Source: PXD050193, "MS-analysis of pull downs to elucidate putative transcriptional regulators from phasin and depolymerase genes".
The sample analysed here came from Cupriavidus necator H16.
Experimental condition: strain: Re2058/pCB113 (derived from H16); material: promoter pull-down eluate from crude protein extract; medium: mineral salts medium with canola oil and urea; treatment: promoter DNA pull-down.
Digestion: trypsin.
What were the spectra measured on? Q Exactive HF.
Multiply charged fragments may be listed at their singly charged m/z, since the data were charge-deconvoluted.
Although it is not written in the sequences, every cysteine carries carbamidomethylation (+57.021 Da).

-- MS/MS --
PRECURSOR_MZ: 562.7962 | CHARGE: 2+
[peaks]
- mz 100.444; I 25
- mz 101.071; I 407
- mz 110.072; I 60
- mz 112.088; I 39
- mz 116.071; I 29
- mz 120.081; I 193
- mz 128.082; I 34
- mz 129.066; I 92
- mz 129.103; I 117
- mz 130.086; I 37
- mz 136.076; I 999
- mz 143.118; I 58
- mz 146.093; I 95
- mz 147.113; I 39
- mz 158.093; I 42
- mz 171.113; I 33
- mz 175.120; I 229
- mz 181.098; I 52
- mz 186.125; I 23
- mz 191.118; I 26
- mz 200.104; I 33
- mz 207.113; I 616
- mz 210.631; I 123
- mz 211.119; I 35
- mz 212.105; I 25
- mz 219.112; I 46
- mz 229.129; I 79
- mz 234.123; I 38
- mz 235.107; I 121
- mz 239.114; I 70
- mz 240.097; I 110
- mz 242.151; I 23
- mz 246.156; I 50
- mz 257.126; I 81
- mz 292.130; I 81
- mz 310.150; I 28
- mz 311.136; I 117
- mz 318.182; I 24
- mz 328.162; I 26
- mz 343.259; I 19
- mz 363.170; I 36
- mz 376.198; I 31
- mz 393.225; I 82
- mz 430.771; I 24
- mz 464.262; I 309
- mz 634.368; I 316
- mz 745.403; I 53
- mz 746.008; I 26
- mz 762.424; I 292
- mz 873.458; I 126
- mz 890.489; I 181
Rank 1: AYQQAVAFAR, 99%
Chemical formula: C51H77N15O14; Error: +0.4 ppm; Backbone bonds with an ion: 7 of 9; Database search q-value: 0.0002
Marked peaks: Q immonium = 101.07 | R-17 immonium = 112.09 | F immonium = 120.08 | Y immonium = 136.08 | int(AV-28) = 143.12 | y_1-17 = 158.09 | int(AV) = 171.11 | y_1 = 175.12 | int(AF-28) = 191.12 | int(QA) = 200.10 | a_2 = 207.11 | int(AF) = 219.11 | y_2-17 = 229.13 | b_2 = 235.11 | int(AVA) = 242.15 | y_2 = 246.16 | int(QQ) = 257.13 | int(YQ) = 292.13 | int(VAF) = 318.18 | int(QQA) = 328.16 | b_3 = 363.17 | y_3-17 = 376.20 | y_3 = 393.23 | y_4 = 464.26 | y_6 = 634.37 | y_7-17 = 745.40 | y_7 = 762.42 | y_8-17 = 873.46 | y_8 = 890.49